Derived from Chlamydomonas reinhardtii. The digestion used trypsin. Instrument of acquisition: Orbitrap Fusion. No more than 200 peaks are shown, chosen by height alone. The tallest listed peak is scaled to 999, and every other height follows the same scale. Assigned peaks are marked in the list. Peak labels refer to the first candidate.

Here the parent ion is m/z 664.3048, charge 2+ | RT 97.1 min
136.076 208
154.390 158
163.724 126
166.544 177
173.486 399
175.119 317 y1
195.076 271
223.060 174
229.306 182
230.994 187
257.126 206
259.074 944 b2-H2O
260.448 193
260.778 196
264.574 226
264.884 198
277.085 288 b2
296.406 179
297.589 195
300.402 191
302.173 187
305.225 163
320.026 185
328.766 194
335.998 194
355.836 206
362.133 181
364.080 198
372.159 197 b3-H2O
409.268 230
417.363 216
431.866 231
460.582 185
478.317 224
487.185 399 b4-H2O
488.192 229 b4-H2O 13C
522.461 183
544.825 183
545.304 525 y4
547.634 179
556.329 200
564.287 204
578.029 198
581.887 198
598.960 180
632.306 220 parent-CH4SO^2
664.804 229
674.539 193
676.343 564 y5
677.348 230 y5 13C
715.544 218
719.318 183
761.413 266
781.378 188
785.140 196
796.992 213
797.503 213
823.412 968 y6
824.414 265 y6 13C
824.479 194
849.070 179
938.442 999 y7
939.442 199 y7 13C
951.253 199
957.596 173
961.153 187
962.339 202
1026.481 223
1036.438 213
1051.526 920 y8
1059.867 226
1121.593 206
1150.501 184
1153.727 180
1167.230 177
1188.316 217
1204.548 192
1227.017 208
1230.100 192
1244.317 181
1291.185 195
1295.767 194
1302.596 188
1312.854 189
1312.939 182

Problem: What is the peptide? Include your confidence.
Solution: EM[Oxidation]LDFMQELR
Reliability: very strong, 99%

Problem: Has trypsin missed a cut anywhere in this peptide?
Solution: Missed cleavages: none.

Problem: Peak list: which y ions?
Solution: y1, y4, y5, y6, y7 and y8.

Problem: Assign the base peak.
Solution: The peak at m/z 938.442 belongs to y7, i.e. the last 7 residues (DFMQELR), charge 1+.